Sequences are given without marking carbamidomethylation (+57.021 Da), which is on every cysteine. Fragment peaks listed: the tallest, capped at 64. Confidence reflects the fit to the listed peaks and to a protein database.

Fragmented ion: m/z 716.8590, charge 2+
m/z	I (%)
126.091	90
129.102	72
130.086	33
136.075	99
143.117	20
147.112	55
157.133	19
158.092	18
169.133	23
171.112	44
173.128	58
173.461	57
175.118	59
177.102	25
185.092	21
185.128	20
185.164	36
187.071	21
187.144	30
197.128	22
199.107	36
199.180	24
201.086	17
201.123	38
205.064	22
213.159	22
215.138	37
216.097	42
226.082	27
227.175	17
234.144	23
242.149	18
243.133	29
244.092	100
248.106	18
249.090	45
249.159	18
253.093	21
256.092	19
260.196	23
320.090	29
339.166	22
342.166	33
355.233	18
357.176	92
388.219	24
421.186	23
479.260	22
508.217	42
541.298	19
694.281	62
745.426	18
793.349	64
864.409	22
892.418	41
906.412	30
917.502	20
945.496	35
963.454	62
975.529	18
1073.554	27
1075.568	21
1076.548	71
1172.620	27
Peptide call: NEILAVVGESGCGK
Reliability: very high, 99%
Modified residues: only the fixed ones | Formula: C59H101N17O22S | Theoretical neutral mass: 1431.7028 Da | Mass error: +0.5 ppm | Explained intensity: 37% | Bond coverage: 9 of 13 | Precursor neutral mass: 1431.703 Da | Stretches of unproven order: N1-E2, G8-E9, G11-G13
Ions assigned: b2 at 244.092 | b3 at 357.176 | y1-H2O at 129.102 | y11 at 1076.548 | y8 at 793.349 | y10 at 963.454 | y7 at 694.281 | y1 at 147.112 | a2 at 216.097 | y5 at 508.217 | y9 at 892.418 | y1-NH3 at 130.086 | b2-H2O at 226.082 | y4 at 421.186 | b3-H2O at 339.166 | b5 at 541.298

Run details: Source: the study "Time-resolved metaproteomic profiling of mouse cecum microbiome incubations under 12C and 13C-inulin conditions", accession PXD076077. Cecal microbial cells incubated anaerobically at 37 °C in 10-fold diluted Gifu medium with 4 g/l inulin or U-13C-inulin; proteins trypsin-digested; label-free DDA LC-MS/MS on Orbitrap Fusion. Peptides were generated by digestion with trypsin. Acquisition: HCD on Orbitrap Fusion.